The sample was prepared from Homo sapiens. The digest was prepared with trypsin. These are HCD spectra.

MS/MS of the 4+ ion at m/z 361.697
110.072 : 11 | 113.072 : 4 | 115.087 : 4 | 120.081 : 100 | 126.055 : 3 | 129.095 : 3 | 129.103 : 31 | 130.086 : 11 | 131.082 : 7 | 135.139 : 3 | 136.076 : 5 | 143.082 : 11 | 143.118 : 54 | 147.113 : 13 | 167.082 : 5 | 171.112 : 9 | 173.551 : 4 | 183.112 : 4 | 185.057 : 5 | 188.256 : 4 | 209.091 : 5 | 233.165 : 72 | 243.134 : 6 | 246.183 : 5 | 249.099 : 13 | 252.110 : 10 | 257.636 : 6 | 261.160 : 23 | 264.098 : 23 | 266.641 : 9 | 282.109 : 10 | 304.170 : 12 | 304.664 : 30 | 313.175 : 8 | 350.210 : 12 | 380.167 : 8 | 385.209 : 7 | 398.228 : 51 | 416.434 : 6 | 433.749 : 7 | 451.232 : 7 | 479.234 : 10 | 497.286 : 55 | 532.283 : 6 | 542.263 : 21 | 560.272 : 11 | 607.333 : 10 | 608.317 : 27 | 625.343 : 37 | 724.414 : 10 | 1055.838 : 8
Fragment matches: y1 +K 147.113, y2 +V 246.183, y4 +HN 497.286, y5 +Q 625.343, y5^2+ 313.175, y6 +V 724.414, y7^2+ +A 398.228, y8^2+ +A 433.749, b2 +FI 261.160, y1-H2O 129.103, y1-NH3 130.086, y5-NH3 608.317, y5-NH3^2+ 304.664, b5-H2O 560.272, a2 233.165, int. AA-CO 115.087, int. AA 143.082, int. AV-CO 143.118, int. AV 171.112, int. IE 243.134, int. HN 252.110, int. QHN 380.167, int. VQHN 479.234, imm(H) 110.072, imm(F) 120.081
Candidate: FIETSAAVQHNVK
Conf.: 0.99
PTMs: none
Cleavages seen: 8 of 12
Taxon: Homo sapiens
Stretches of unproven order: F1-I2, E3-S5, H10-N11